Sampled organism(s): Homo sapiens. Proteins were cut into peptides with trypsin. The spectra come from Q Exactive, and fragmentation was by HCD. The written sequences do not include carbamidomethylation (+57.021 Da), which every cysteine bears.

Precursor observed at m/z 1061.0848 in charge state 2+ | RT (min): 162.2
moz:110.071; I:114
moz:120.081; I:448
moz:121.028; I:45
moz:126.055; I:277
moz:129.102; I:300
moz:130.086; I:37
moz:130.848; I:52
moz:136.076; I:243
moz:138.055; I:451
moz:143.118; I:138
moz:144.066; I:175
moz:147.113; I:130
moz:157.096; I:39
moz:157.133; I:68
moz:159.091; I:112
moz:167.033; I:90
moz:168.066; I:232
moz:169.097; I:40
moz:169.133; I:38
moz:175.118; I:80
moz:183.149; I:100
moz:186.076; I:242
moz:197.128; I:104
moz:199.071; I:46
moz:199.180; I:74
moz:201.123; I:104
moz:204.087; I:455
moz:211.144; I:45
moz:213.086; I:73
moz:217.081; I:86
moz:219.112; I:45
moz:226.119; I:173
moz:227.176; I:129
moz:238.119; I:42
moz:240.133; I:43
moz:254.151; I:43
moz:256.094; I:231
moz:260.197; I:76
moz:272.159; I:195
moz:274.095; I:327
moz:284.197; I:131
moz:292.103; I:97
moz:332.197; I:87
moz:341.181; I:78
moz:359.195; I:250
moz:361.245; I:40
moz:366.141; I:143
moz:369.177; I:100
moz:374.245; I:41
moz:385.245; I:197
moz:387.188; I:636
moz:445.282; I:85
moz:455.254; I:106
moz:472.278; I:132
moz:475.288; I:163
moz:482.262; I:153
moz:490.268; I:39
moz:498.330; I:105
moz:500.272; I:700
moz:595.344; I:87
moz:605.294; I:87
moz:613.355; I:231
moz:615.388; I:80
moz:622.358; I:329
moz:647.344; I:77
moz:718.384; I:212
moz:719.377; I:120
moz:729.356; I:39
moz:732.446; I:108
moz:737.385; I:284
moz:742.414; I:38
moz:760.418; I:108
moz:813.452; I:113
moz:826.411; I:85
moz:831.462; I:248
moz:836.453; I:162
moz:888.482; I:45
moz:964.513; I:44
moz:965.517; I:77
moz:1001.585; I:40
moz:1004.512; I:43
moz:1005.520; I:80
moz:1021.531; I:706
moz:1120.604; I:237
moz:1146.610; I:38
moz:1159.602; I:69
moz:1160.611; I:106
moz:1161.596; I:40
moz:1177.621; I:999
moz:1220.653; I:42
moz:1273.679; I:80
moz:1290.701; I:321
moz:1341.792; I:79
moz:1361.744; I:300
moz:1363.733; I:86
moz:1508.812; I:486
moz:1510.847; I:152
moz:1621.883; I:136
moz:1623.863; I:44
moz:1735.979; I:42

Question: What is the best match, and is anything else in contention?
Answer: DTGILIFAIGVGQVDFNTLK
Confidence in the match: secure
Runners-up: none found

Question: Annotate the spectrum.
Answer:
120.081,imm. F
129.102,y1-H2O
130.086,y1-NH3
147.113,y1
157.096,int(GV)
199.071,b2-H2O
199.180,int(IL-CO)
217.081,b2
219.112,int(FA)
227.176,int(IL)
254.151,int(TGI-H2O)
256.094,b3-H2O
260.197,y2
272.159,int(TGI)
284.197,int(GIL)
332.197,int(IFA)
359.195,a4
361.245,y3
369.177,b4-H2O
374.245,int(LIF)
385.245,int(TGIL)
387.188,b4
445.282,int(LIFA)
472.278,a5
475.288,y4
482.262,b5-H2O
500.272,b5
595.344,b6-H2O
613.355,b6
622.358,y5
719.377,y6-H2O
737.385,y6
742.414,b7-H2O
760.418,b7
813.452,b8-H2O
831.462,b8
836.453,y7
964.513,y8
1004.512,y9-NH3
1021.531,y9
1120.604,y10
1159.602,y11-H2O
1177.621,y11
1273.679,y12-NH3
1290.701,y12
1361.744,y13
1508.812,y14
1621.883,y15

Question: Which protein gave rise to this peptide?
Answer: Matrilin-2 (MATN2, O00339), residues 186 to 205.

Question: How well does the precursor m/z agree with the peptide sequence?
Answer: Referenced to the computed m/z of 1061.0832, the error is +1.6 ppm.